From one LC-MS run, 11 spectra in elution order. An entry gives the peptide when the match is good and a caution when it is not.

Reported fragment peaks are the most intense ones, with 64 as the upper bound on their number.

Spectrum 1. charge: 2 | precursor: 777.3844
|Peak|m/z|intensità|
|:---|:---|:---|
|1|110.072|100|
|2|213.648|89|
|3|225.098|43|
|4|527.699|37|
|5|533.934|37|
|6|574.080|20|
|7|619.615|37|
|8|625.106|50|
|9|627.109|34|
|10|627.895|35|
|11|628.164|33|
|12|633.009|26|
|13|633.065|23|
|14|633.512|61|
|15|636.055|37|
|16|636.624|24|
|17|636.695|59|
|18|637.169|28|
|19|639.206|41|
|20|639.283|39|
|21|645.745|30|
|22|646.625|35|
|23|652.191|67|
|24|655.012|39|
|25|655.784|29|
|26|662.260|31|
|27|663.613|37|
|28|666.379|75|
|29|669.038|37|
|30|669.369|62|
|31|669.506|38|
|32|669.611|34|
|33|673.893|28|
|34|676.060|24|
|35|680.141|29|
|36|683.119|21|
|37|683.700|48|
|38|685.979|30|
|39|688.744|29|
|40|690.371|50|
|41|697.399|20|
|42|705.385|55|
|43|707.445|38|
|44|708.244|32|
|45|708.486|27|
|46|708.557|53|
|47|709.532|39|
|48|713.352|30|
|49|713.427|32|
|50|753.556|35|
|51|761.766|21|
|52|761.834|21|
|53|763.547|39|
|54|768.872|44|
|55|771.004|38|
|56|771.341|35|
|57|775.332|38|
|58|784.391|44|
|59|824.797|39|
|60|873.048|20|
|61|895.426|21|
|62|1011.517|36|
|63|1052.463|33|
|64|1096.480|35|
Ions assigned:
  110.072 Imm-H
  669.369 y6
  768.872 prec-NH3(2+)
  784.391 y7
  895.426 y8-NH3
  1011.517 y9
Top hit: GQDNKVQN[+0.9840]GSLHQK 0.45

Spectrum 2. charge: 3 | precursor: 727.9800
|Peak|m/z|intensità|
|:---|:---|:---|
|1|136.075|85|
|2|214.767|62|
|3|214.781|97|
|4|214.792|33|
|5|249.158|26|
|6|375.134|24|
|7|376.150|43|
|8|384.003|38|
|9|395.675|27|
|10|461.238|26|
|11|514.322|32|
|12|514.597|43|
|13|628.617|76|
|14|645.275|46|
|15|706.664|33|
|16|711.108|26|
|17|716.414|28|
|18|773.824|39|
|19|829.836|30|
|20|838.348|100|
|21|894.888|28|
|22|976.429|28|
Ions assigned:
  136.075 Imm-Y
  376.150 b3-H2O
  395.675 y6(2+)
  645.275 y11(2+)
  773.824 y13(2+)
  829.836 y14-NH3(2+)
  838.348 y14(2+)
  894.888 y15(2+)
  976.429 y16(2+)
Top hit: ETYIEQEQGENAN[+0.9840]DRNDR 0.40; else ETYIEQEQGENANDRN[+0.9840]DR 0.30; else ETYIEQEQGEN[+0.9840]ANDRNDR 0.15

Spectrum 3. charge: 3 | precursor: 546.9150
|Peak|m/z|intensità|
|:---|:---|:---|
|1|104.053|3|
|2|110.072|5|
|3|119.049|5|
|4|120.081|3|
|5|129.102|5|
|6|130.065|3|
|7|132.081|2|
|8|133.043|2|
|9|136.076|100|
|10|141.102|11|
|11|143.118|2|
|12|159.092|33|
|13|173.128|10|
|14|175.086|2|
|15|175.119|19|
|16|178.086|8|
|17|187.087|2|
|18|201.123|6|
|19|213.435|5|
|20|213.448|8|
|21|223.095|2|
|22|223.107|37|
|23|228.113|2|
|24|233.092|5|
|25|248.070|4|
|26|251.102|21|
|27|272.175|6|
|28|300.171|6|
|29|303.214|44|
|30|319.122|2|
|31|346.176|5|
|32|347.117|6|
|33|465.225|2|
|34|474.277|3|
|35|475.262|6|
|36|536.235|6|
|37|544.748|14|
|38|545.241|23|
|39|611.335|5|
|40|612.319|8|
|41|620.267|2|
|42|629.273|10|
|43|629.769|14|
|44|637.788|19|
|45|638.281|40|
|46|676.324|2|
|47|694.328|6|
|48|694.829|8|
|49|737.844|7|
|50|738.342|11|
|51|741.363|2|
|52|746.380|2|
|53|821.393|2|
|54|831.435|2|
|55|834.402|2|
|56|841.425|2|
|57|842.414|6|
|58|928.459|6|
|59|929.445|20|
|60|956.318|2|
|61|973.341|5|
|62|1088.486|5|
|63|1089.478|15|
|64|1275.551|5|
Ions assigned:
  110.072 Imm-H
  133.043 Imm-C(cam)
  136.076 Imm-Y
  159.092 Imm-W
  173.128 int(SI-CO)
  175.119 y1
  201.123 int(SI)
  223.107 a2
  233.092 b2-H2O
  248.070 int(C[+57.0215]S)
  251.102 b2
  272.175 int(IW-CO)
  300.171 int(IW)
  303.214 y2
  319.122 int(WC[+57.0215]-CO)
  346.176 b3-H2O
  347.117 int(WC[+57.0215])
  465.225 y8(2+)
  475.262 y4
  536.235 y9-H2O(2+)
  545.241 y9(2+)
  612.319 y5
  629.273 y10-H2O(2+)
  629.769 y10-NH3(2+)
  638.281 y10(2+)
  694.829 y11(2+)
  738.342 y12(2+)
  741.363 y6
  842.414 y7
  929.445 y8
  1089.478 y9
  1275.551 y10
Top hit: YSIWC[+57.0215]STEHGN[+0.9840]KR 0.99
Chemical formula: C70H103N21O23S; Calculated mass: 1637.7256 Da

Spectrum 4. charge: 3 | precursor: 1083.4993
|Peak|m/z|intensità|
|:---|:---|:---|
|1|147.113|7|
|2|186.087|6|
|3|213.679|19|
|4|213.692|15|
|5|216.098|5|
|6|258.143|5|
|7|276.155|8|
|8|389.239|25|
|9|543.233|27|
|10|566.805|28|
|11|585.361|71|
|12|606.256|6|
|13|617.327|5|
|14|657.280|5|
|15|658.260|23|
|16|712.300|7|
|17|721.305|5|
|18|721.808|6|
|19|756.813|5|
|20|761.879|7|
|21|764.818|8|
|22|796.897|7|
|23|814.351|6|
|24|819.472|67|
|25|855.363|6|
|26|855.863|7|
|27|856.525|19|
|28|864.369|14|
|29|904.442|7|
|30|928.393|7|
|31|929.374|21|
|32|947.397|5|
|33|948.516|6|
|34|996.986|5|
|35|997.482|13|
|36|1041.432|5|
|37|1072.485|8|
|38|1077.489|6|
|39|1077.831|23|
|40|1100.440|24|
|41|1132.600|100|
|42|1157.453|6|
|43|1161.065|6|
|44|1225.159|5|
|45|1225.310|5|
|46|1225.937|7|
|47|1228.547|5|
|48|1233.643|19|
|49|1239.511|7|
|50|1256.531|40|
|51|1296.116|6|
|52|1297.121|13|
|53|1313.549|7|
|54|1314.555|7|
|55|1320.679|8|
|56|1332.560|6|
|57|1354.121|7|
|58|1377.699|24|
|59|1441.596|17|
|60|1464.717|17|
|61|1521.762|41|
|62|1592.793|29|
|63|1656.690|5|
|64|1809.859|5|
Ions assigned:
  147.113 y1
  186.087 int(GQ)
  216.098 int(QS)
  258.143 y2-H2O
  276.155 y2
  389.239 y3
  543.233 b6
  566.805 y10(2+)
  585.361 y5
  617.327 y11(2+)
  657.280 b15(2+)
  658.260 b7
  712.300 b16-H2O(2+)
  721.305 b16(2+)
  721.808 b16(2+)+i
  764.818 b17(2+)
  796.897 y16(2+)
  814.351 b9
  819.472 y7
  855.363 b19-H2O(2+)
  855.863 b19-NH3(2+)
  864.369 b19(2+)
  904.442 y18(2+)
  929.374 b10
  948.516 y8
  996.986 y20(2+)
  1077.489 prec-H2O(3+)
  1077.831 prec-NH3(3+)
  1100.440 b12
  1132.600 y10
  1157.453 b13
  1233.643 y11
  1239.511 b14-NH3
  1256.531 b14
  1296.116 y27(2+)
  1313.549 b15
  1314.555 b15+i
  1320.679 y12
  1332.560 b29(2+)
  1377.699 y13
  1441.596 b16
  1464.717 y14
  1521.762 y15
  1592.793 y16
  1656.690 b18
Top hit: GSGFGHN[+0.9840]GVDGNGVGQSQAGSGSTPSEPHPVLEK 0.98
Chemical formula: C135H206N42O52; Calculated mass: 3247.4766 Da

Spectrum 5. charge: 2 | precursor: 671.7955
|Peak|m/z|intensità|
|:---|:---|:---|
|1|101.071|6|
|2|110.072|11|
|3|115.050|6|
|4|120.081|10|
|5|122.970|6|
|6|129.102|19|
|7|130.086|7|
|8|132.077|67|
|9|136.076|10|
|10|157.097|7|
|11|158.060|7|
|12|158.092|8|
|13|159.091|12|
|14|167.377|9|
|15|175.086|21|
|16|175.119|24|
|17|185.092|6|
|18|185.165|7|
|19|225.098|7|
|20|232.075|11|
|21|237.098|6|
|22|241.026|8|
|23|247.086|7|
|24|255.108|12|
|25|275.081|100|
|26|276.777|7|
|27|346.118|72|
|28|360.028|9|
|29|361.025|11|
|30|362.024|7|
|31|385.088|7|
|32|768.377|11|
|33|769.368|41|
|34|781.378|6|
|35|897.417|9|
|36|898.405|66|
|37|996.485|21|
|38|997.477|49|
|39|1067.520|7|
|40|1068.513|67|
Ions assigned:
  101.071 Imm-Q
  120.081 Imm-F
  158.092 y1-NH3
  175.119 y1
  232.075 int(C[+57.0215]A)
  247.086 a2
  275.081 b2
  346.118 b3
  769.368 y6
  898.405 y7
  997.477 y8
  1068.513 y9
Top hit: NC[+57.0215]AVEFN[+0.9840]FGQR 0.50; else NC[+57.0215]AVEFNFGQ[+0.9840]R 0.40

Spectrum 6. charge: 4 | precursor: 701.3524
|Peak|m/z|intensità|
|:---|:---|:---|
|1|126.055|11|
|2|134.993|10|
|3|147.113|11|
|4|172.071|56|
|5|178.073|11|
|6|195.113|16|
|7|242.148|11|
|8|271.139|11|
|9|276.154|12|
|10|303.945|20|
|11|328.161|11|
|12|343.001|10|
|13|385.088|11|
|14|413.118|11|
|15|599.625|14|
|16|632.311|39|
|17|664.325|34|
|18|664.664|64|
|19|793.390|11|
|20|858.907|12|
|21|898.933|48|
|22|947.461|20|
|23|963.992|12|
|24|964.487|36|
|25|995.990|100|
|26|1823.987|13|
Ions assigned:
  147.113 y1
  172.071 b2
  195.113 int(PP)
  271.139 b3
  276.154 y2
  328.161 b4
  599.625 y15(3+)
  664.325 y17(3+)
  664.664 y17(3+)+i
  898.933 y15(2+)
  947.461 y16(2+)
  963.992 y17-CH4SO(2+)
  995.990 y17(2+)
Top hit: GNVGIGGSAVPPPPIKHN[+0.9840]M[+15.9949]NIGTWDEK 0.40; else GNVGIGGSAVPPPPIKHNM[+15.9949]N[+0.9840]IGTWDEK 0.40

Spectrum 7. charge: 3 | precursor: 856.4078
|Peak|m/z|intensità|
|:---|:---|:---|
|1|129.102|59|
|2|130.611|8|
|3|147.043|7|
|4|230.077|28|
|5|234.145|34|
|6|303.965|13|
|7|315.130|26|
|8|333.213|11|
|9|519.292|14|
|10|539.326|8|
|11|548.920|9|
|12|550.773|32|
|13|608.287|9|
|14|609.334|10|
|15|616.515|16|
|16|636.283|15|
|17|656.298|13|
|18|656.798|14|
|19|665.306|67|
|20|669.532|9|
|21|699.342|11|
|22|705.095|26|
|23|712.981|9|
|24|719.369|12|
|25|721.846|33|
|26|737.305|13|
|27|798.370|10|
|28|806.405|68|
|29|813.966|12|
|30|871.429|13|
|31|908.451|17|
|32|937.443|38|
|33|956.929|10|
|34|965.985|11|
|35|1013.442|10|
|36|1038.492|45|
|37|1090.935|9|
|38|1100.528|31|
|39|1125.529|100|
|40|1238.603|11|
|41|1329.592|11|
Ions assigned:
  129.102 y1-H2O
  230.077 int(N[+0.9840]N)
  234.145 y2
  333.213 y3
  519.292 y4
  550.773 b9(2+)
  608.287 b10(2+)
  609.334 b5
  656.298 b11-H2O(2+)
  656.798 b11-NH3(2+)
  665.306 b11(2+)
  719.369 y6
  721.846 b12(2+)
  798.370 y14(2+)
  806.405 y7
  871.429 b7
  937.443 y8
  1038.492 y9
  1100.528 b9
  1125.529 y10
  1238.603 y11
  1329.592 b11
Top hit: IKETHFDTQN[+0.9840]NISTMSAEWVSK 0.70; else IKETHFDTQNN[+0.9840]ISTMSAEWVSK 0.25

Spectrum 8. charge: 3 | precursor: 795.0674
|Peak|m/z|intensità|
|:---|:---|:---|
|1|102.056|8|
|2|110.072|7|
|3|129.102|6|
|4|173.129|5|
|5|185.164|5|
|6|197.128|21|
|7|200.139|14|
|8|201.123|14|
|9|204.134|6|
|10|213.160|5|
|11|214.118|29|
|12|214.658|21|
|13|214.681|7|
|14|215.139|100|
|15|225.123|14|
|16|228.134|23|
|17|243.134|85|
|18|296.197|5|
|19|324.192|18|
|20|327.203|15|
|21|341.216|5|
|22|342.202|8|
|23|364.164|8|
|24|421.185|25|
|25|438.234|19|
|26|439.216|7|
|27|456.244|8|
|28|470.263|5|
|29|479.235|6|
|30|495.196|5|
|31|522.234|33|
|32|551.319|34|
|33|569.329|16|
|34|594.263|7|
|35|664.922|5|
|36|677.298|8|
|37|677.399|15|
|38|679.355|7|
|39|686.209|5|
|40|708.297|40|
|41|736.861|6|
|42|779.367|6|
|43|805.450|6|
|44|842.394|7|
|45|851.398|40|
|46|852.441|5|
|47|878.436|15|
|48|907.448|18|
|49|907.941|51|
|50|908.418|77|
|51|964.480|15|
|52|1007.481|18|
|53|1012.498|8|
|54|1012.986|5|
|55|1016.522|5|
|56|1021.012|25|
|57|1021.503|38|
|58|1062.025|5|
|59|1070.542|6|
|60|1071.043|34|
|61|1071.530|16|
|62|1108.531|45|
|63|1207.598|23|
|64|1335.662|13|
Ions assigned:
  102.056 a1
  110.072 Imm-H
  129.102 y1-H2O
  173.129 int(VT-CO)
  185.164 int(LV-CO)
  200.139 int(NL-CO)
  201.123 int(VT)
  204.134 y2
  213.160 int(LV)
  214.118 int(VN)
  215.139 a2
  225.123 b2-H2O
  228.134 int(NL)
  243.134 b2
  324.192 b3-H2O
  327.203 int(LVN)
  341.216 int(NLI)
  342.202 b3
  364.164 y3
  421.185 y4
  438.234 b4-H2O
  439.216 b4-NH3
  456.244 b4
  479.235 int(NHQV)
  495.196 int(N[+0.9840]NHQ)
  522.234 y5
  551.319 b5-H2O
  569.329 b5
  708.297 y7
  736.861 y14(2+)
  842.394 y16-H2O(2+)
  851.398 y16(2+)
  907.941 y17(2+)
  908.418 y9
  964.480 y18(2+)
  1007.481 y10
  1012.498 y19-H2O(2+)
  1012.986 y19-NH3(2+)
  1021.503 y19(2+)
  1062.025 y20-H2O(2+)
  1071.043 y20(2+)
  1108.531 y11
  1207.598 y12
  1335.662 y13
Top hit: ELVNLIN[+0.9840]NHQVTVISGETGC[+57.0215]GK 0.50; else ELVNLINN[+0.9840]HQVTVISGETGC[+57.0215]GK 0.45

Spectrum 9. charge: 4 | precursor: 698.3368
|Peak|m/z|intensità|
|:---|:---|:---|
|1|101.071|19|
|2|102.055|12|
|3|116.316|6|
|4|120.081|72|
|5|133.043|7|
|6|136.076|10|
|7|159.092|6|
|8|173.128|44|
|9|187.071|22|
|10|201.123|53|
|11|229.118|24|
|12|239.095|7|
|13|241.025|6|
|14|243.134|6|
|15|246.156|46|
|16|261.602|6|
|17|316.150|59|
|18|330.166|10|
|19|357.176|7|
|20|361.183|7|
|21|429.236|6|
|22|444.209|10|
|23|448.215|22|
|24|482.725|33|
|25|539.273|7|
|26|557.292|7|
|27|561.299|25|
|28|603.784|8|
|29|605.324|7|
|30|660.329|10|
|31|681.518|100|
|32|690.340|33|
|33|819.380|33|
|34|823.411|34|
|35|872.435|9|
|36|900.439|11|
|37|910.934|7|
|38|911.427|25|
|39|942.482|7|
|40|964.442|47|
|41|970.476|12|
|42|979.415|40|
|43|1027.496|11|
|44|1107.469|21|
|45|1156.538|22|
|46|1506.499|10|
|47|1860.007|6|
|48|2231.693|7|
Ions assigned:
  102.055 Imm-E
  120.081 Imm-F
  136.076 Imm-Y
  316.150 int(VES)
  330.166 int(ESI)
  429.236 int(VESI)
  482.725 y8(2+)
  539.273 y9(2+)
  603.784 y10(2+)
  605.324 y5
  660.329 y11(2+)
  823.411 b7
  900.439 y8-CH4SO
  910.934 y16(2+)
  942.482 a8
  964.442 y8
  970.476 b8
  1027.496 b9
  1156.538 b10
Top hit: IREYFGGFGEVESIELPM[+15.9949]DN[+0.9840]KTNK 0.55; else IREYFGGFGEVESIELPM[+15.9949]DNKTN[+0.9840]K 0.30

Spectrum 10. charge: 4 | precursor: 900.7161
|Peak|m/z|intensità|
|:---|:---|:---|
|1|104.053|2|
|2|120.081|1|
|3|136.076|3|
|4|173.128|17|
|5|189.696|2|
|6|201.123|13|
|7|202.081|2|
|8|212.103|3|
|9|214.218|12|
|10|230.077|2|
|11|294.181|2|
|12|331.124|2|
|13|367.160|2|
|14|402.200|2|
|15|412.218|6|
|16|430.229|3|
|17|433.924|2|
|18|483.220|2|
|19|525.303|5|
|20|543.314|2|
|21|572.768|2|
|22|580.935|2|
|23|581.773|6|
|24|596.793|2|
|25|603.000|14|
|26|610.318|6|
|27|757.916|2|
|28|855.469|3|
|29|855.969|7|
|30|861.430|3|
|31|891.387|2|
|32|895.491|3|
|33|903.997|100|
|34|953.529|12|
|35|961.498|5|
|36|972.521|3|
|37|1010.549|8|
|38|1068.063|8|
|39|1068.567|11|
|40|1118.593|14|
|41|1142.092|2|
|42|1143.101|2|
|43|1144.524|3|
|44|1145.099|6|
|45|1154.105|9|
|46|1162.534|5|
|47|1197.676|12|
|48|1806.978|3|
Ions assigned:
  104.053 Imm-M
  173.128 a2
  201.123 b2
  202.081 int(N[+0.9840]N-CO)
  230.077 int(N[+0.9840]N)
  294.181 int(VPP)
  331.124 int(TN[+0.9840]N)
  412.218 b5-H2O
  430.229 b5
  525.303 b6-H2O
  543.314 b6
  603.000 y18(3+)
  855.469 y17(2+)
  861.430 b10
  895.491 y18-NH3(2+)
  903.997 y18(2+)
  953.529 y19(2+)
  972.521 y9
  1010.549 y20(2+)
  1068.063 y21(2+)
  1068.567 y21(2+)+i
  1118.593 y22(2+)
  1145.099 y23-H2O(2+)
  1154.105 y23(2+)
  1162.534 b13-H2O
  1197.676 y11
  1806.978 y18
Top hit: TVGTALSSSGMTSIATN[+0.9840]NVPPVSSAAPKPTSWAAIAR 0.80; else TVGTALSSSGMTSIATNN[+0.9840]VPPVSSAAPKPTSWAAIAR 0.05

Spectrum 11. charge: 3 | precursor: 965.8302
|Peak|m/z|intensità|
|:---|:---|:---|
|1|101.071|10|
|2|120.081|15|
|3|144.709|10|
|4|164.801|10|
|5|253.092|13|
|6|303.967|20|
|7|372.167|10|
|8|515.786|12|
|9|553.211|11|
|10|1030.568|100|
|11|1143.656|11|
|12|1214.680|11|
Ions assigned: no assignments
Top hit: no reliable match

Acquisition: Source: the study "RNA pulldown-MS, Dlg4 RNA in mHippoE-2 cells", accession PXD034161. The biological source of the sample is Mus musculus. Recorded for this sample: strain: mHippoE-2; material: hippocampal cell line lysate; extract: RNA pulldown, streptavidin-agarose, biotin elution. Digestion protease: trypsin. The mass spectrometer used for acquisition was Q Exactive HF.